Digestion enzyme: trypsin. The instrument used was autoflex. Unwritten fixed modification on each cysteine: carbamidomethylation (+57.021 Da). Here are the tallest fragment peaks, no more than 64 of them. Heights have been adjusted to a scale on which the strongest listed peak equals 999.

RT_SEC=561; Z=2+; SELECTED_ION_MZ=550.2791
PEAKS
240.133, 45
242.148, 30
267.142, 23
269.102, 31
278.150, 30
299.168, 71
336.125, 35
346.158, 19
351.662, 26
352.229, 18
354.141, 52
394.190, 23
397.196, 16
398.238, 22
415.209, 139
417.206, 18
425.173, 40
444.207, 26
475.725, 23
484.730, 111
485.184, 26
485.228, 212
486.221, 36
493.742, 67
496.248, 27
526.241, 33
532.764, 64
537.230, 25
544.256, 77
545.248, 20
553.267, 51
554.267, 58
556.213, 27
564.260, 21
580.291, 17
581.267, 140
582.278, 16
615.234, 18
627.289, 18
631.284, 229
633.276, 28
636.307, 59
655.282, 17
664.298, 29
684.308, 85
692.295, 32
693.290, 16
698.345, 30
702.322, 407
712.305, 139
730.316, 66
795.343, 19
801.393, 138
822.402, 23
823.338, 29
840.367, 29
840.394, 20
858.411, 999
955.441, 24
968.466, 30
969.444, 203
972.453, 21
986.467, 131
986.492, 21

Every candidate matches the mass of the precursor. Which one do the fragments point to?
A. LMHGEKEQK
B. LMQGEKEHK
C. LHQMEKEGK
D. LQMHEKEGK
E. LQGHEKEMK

Option E.

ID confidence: 0.85
Annotation:
- y_7, 858.411
- y_8-NH3(2+), 485.228
- y_8-NH3, 969.444
- y_6, 801.393
- y_8, 986.467
- y_8-H2O(2+), 484.730
- b_3, 299.168
- y_8(2+), 493.742
- b_2, 242.148
- y_2, 278.150
- y_8-H2O, 968.466
- b_7, 822.402
- y_7-H2O, 840.394